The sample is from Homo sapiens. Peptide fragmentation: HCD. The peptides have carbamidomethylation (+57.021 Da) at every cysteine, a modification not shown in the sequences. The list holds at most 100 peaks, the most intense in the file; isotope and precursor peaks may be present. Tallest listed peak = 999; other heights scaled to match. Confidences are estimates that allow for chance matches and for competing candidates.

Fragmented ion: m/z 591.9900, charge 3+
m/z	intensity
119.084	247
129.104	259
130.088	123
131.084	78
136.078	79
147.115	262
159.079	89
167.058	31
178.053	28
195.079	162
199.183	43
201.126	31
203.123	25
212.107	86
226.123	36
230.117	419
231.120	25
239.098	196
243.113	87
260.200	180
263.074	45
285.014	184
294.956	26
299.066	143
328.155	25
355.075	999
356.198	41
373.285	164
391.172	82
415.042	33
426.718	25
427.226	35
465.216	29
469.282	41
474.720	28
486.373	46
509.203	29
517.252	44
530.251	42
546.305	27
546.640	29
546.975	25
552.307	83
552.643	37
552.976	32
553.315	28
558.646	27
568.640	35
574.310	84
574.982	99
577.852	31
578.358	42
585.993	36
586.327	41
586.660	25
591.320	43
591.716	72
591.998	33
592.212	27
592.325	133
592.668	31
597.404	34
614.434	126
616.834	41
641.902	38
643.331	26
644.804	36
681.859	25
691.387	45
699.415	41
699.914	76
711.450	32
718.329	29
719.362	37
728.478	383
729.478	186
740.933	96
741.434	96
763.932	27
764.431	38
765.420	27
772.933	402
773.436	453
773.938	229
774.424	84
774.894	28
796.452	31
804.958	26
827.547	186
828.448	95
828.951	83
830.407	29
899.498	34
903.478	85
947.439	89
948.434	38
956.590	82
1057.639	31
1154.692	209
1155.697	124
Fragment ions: {"147.115": "y(1)", "260.200": "y(2)", "373.285": "y(3)", "486.373": "y(4)", "614.434": "y(5)", "728.478": "y(6)", "827.547": "y(7)", "956.590": "y(8)", "1057.639": "y(9)", "1154.692": "y(10)", "577.852": "y(10)²⁺", "641.902": "y(11)²⁺", "699.415": "y(12)²⁺", "772.933": "y(13)²⁺", "230.117": "b(2)", "947.439": "b(8)", "644.804": "b(11)²⁺", "129.104": "y(1)-H2O", "130.088": "y(1)-NH3", "597.404": "y(5)-NH3", "711.450": "y(6)-NH3", "740.933": "y(13)-CH4SO²⁺", "763.932": "y(13)-H2O²⁺", "828.448": "y(14)-NH3²⁺", "212.107": "b(2)-H2O", "465.216": "b(8)-H2O²⁺", "585.993": "prec-H2O³⁺", "591.998": "prec³⁺", "328.155": "int(PTE)", "356.198": "int(NQI)", "391.172": "int(M[Oxidation]DK)", "427.226": "int(PTEV)", "469.282": "int(NQIL)", "231.120": "b(2) isotope", "578.358": "y(10)²⁺ isotope", "586.327": "prec-H2O³⁺ isotope", "586.660": "prec-H2O³⁺ 2nd isotope", "729.478": "y(6) isotope", "741.434": "y(13)-CH4SO²⁺ isotope", "764.431": "y(13)-H2O²⁺ isotope", "773.436": "y(13)²⁺ isotope", "773.938": "y(13)²⁺ 2nd isotope", "828.951": "y(14)-NH3²⁺ isotope", "948.434": "b(8) isotope", "1155.697": "y(10) isotope"}
Best candidate: TQM[Oxidation]DKPTEVNQILIK
Confidence in the match: firm, 99%
Could also be: none in contention
Modifications: oxidation on M3 | Molecular formula: C76H132N20O26S | Cleavages seen: 13 of 14